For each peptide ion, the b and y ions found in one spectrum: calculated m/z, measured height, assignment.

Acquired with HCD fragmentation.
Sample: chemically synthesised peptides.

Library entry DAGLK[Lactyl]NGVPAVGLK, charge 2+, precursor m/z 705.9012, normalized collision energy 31
584.377|999 y6; 244.093|679 b3; 854.509|570 y9; 1054.625|327 y10; 740.466|297 y8; 317.218|265 y3; 187.071|168 b2; 357.177|154 b4; 416.287|137 y4; 147.113|135 y1
527.816|90 y10²⁺; 557.293|87 b5; 683.445|70 y7; 487.324|30 y5; 728.357|30 b7; 260.197|30 y2; 827.426|23 b8; 1224.731|20 y12; 671.336|10 b6; 995.516|9 b10
576.306|8 b12²⁺; 1094.584|4 b11; 924.479|1 b9; 612.869|1 y12²⁺

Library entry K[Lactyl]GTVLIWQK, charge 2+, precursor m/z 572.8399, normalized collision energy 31
258.145|999 b2; 461.251|882 y3; 147.113|701 y1; 359.193|619 b3; 687.419|449 y5; 887.535|412 y7; 574.335|356 y4; 944.556|351 y8; 275.171|262 y2; 786.487|243 y6
571.345|149 b5; 458.261|139 b4; 870.508|87 b7; 684.429|82 b6

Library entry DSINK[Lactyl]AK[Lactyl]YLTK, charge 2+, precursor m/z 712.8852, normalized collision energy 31
1109.620|999 y8; 795.461|918 y6; 147.113|786 y1; 724.424|528 y5; 248.160|464 y2; 524.308|396 y4; 430.193|359 b4; 995.577|300 y7; 630.309|297 b5; 203.066|264 b2
361.245|199 y3; 701.346|193 b6; 555.314|174 y8²⁺; 589.309|96 b9²⁺; 351.177|91 b6²⁺; 451.235|89 b7²⁺; 901.463|52 b7; 1222.704|30 y9

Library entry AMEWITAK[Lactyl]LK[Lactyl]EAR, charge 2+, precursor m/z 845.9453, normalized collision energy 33
1060.600|999 y8; 1173.684|437 y9; 959.552|302 y7; 332.127|270 b3; 888.515|244 y6; 203.085|219 b2; 688.399|177 y5; 1359.763|157 y10; 575.315|145 y4; 246.156|111 y2
518.207|106 b4; 175.119|97 y1; 375.199|94 y3; 1488.806|60 y11; 631.291|27 b5; 444.761|10 y6²⁺

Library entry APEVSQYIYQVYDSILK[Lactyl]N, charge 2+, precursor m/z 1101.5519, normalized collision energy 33
333.177|999 y2; 888.446|529 b8; 775.362|420 b7; 298.140|413 b3; 1179.568|372 b10; 1278.636|304 b11; 1051.510|231 b9; 397.208|192 b4; 446.261|190 y3; 612.299|167 b6
169.097|94 b2; 484.240|80 b5; 1556.727|24 b13; 1441.700|23 b12; 1023.536|19 y8; 1035.525|16 b17²⁺; 133.061|9 y1

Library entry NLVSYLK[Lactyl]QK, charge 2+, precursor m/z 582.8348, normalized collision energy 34
838.467|999 y6; 937.535|744 y7; 228.134|573 b2; 475.287|401 y3; 327.203|323 b3; 588.372|217 y4; 751.435|193 y5; 275.171|185 y2; 147.113|139 y1

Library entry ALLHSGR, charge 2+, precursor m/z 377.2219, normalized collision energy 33
175.119|999 y1; 185.128|291 b2; 298.213|120 b3; 569.315|75 y5

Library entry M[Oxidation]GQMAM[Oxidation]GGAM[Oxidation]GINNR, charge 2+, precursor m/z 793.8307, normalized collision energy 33
333.123|999 b3; 905.426|722 y9; 403.205|405 y3; 573.310|360 y5; 1123.498|336 y11; 1052.461|335 y10; 205.064|216 b2; 1254.539|193 y12; 848.404|191 y8; 720.346|169 y6
464.163|166 b4; 289.162|123 y2; 535.200|120 b5; 175.119|118 y1; 791.383|105 y7; 516.289|64 y4; 682.236|33 b6; 526.734|31 y10²⁺; 562.253|25 y11²⁺; 1439.619|15 y14
867.316|14 b9; 627.773|10 y12²⁺; 691.802|9 y13²⁺; 739.257|7 b7; 1382.597|7 y13; 796.279|6 b8; 1184.457|6 b12; 453.217|6 y9²⁺; 1014.351|6 b10; 1071.373|5 b11

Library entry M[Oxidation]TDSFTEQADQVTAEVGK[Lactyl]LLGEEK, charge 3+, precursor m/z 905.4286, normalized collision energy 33
945.525|999 y8; 462.219|880 y4; 1345.721|568 y12; 575.304|553 y5; 1044.594|422 y9; 688.388|399 y6; 1173.636|396 y10; 1244.673|353 y11; 249.090|257 b2; 276.155|239 y2
888.504|186 y7; 147.113|179 y1; 699.265|169 b6; 1270.489|149 b11; 364.117|142 b3; 1027.404|141 b9; 1142.431|137 b10; 828.308|129 b7; 956.367|124 b8; 598.218|121 b5
1444.789|102 y13; 405.198|101 y3; 451.149|85 b4; 1369.558|47 b12

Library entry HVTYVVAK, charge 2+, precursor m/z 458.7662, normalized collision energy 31
237.135|999 b2; 147.113|849 y1; 218.150|695 y2; 680.398|655 y6; 600.314|608 b5; 699.382|329 b6; 779.466|271 y7; 501.246|263 b4; 317.218|235 y3; 338.182|142 b3
416.287|118 y4; 770.420|81 b7; 579.350|79 y5; 300.661|19 b5²⁺; 390.237|8 y7²⁺; 350.195|1 b6²⁺

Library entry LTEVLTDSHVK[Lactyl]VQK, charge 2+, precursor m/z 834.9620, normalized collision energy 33
1113.590|999 y9; 1226.674|793 y10; 344.182|685 b3; 574.356|682 y4; 215.139|470 b2; 443.250|442 b4; 897.515|433 y7; 1012.542|422 y8; 275.171|258 y2; 673.424|244 y5
810.483|240 y6; 147.113|236 y1; 1095.568|214 b10; 374.240|214 y3; 996.500|208 b9; 1295.684|180 b11; 1394.753|175 b12; 1325.742|159 y11; 613.841|149 y10²⁺; 557.299|135 y9²⁺
1454.785|109 y12; 556.334|106 b5; 727.896|91 y12²⁺; 663.375|88 y11²⁺; 778.420|69 y13²⁺